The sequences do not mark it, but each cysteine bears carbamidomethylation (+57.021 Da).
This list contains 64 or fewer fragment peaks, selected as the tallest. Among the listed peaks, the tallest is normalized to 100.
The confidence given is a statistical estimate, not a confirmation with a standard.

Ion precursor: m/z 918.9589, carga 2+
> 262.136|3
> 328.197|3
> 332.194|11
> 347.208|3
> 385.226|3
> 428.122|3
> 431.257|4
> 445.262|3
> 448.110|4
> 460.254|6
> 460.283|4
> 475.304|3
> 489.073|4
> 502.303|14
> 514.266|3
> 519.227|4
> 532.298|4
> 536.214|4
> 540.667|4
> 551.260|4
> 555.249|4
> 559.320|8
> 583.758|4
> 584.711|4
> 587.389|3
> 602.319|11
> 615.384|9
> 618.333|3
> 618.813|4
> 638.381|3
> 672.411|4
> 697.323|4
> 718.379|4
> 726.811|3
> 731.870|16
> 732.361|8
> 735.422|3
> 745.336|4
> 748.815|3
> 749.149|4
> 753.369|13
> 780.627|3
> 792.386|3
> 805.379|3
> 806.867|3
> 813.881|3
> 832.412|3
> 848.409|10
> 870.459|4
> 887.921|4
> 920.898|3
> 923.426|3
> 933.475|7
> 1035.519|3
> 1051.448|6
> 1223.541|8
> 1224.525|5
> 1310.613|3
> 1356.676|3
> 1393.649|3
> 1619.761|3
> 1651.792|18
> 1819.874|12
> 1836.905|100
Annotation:
- y4, 460.25
- y6 +AA, 602.32
- y11, 1051.45
- y16^2, 753.37
- b3 +IAF, 332.19
- b5 +IG, 502.30
- b6 +L, 615.38
- b7 +G, 672.41
- b9 +NM[Oxidation], 933.48
- b17, 1619.76
- y3-H2O, 328.20
- y5-NH3, 514.27
- a6, 587.39
- prec, 1836.91
Candidate peptides:
- IAFIGLGNM[Oxidation]GGGMAANQAK (strong, 95%)
Modifications: oxidation on M9
Molecular formula: C78H129N23O24S2
Monoisotopic mass: 1835.9022 Da
Precursor mass error: +0.6 ppm
Intensity explained: 46%
Source protein: 3-hydroxyisobutyrate dehydrogenase (CCNA_01416, A0A0H3C9B4)
Location: 4-22
Observed mass: 1835.903 Da
Order not shown by the fragments: I1-F3, I4-G5, G10-M13, N16-Q17, A18-K19

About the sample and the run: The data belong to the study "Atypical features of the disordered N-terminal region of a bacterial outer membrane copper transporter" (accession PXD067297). Taxon: Caulobacter vibrioides NA1000. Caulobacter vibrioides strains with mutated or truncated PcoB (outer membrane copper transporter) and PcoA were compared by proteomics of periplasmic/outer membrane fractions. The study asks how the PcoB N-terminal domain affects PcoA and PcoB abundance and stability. Peptides were generated by digestion with trypsin. Recorded on timsTOF Pro.